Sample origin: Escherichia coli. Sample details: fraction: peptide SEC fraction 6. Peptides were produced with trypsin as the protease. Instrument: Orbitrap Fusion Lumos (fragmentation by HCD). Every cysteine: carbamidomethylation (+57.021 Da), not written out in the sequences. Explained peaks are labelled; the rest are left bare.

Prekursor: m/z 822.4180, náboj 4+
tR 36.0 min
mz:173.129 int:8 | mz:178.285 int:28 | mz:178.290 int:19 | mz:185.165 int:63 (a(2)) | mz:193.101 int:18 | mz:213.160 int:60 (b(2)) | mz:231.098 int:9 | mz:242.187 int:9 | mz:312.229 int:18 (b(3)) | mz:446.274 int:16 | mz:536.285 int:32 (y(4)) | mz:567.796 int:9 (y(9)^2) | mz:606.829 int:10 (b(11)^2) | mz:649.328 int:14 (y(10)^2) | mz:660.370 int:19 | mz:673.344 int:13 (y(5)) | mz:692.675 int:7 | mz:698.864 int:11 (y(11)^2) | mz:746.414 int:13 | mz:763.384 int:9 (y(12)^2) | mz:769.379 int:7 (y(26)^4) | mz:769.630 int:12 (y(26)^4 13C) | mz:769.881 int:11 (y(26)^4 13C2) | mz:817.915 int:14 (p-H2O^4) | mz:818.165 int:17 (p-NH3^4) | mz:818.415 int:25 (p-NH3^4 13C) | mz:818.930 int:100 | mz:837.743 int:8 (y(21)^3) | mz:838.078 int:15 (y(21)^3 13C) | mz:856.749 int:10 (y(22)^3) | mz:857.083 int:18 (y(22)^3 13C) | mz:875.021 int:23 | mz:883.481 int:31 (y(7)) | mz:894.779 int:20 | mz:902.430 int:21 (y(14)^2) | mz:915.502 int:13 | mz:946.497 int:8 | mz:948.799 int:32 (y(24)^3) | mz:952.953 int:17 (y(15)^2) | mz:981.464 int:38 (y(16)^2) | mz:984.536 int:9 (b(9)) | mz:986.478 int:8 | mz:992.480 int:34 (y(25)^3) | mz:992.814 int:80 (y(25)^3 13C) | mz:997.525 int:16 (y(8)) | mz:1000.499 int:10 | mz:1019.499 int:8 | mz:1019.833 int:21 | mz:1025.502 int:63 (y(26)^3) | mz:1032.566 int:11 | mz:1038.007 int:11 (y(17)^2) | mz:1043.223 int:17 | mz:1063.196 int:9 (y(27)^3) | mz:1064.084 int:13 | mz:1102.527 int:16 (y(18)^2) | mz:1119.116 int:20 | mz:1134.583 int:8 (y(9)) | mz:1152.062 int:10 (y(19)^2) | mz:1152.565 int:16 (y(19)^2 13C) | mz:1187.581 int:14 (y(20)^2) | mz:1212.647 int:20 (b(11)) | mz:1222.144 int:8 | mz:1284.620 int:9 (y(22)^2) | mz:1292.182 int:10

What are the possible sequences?
- VLVMYLGHAVELGTYDEVYHNPLHPYTR, probability 0.99